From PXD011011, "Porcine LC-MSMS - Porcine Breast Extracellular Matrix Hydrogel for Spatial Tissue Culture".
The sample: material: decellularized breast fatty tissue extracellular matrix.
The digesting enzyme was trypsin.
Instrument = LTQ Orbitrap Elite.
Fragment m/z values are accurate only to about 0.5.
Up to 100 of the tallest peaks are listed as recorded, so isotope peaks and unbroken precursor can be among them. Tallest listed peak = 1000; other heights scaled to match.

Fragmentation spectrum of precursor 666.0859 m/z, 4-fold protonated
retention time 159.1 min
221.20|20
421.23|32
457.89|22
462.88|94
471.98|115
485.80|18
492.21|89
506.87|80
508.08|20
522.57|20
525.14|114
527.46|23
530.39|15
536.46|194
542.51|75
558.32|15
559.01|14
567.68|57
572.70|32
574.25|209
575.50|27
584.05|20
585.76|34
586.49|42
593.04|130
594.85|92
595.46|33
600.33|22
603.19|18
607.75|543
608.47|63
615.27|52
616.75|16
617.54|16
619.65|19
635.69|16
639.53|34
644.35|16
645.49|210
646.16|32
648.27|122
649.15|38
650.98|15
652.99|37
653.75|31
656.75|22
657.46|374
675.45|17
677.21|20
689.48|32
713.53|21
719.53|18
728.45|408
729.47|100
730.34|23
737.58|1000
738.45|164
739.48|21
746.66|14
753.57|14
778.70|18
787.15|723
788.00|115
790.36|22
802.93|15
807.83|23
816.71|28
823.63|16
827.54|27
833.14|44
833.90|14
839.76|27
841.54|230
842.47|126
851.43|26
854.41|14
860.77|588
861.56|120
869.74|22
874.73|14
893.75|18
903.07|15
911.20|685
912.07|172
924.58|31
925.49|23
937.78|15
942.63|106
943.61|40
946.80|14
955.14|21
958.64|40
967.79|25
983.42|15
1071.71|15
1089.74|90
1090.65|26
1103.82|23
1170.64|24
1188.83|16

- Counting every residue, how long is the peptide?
  It contains 23 residues.

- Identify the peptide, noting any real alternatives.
  - KIEDELITFVC(cam)ETASATC(cam)PLVHK - confident

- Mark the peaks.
  471.98 b8++ | 492.21 y13+++ | 506.87 y9++ | 525.14 y14+++ | 542.51 y10++ | 574.25 y15+++ | 575.50 y5-H2O | 593.04 y11++ | 594.85 b10++ | 607.75 y16+++ | 615.27 b5 | 645.49 y17+++ | 657.46 y12++ | 728.45 b6 | 729.47 b6 isotope | 737.58 y13++ | 787.15 y14++ | 841.54 b7 | 842.47 b7 isotope | 860.77 y15++ | 911.20 y16++ | 924.58 b8-H2O | 942.63 b8 | 943.61 b8 isotope | 955.14 b17++ | 967.79 y17++ | 1089.74 b9 | 1090.65 b9 isotope | 1170.64 b10-H2O

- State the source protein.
  Collagen alpha-1(XIV) chain (A0A480LFD9), residues 1219 to 1241 (other genes whose proteins hold it: 28).